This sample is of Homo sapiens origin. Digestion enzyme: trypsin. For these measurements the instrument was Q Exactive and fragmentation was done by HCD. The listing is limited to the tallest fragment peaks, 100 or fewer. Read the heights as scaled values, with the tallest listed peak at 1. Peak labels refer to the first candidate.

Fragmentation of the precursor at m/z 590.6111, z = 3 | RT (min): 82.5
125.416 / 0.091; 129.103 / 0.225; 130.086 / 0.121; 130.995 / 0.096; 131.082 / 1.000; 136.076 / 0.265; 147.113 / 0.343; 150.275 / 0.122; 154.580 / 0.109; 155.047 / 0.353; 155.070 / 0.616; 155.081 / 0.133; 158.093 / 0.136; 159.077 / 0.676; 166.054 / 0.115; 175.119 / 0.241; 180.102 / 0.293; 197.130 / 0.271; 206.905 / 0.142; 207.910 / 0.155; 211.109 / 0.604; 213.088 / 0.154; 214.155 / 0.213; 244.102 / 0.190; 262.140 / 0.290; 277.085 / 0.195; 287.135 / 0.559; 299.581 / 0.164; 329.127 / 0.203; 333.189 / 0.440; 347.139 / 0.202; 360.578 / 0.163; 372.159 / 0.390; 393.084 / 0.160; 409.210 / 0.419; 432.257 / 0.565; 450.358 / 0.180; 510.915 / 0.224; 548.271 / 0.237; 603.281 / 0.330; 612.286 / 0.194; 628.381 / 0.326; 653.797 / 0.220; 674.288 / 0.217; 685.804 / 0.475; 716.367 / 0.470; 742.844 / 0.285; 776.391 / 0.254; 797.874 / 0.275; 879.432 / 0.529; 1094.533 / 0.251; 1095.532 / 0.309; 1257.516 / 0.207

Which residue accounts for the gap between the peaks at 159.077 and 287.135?
The separation is 128.058, consistent with glutamine (Q) at residue mass 128.059.

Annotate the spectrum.
147.113 (y1), 262.140 (y2), 409.210 (y3), 716.367 (y6), 879.432 (y7), 1094.533 (y9), 612.286 (y10^2), 685.804 (y11^2), 159.077 (b2), 287.135 (b3), 129.103 (y1-18), 130.086 (y1-17), 603.281 (y10-18^2), 797.874 (y13-17^2), 131.082 (a2), 277.085 (int. M(ox)E), 136.076 (Imm-Y), 1095.532 (y9+i)

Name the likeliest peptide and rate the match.
SAQIM(ox)ESQYGHLFDK, probability 99%

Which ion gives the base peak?
The ion a2 gives the peak at m/z 131.082; it corresponds to the first 2 residues (SA), charge 1+, minus CO.

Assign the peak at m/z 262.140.
m/z 262.140 represents y2, namely the last 2 residues (DK), charge 1+.

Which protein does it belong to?
MAGUK p55 subfamily member 7 (MPP7, Q5T2T1), residues 527 to 541.

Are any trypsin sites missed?
Zero.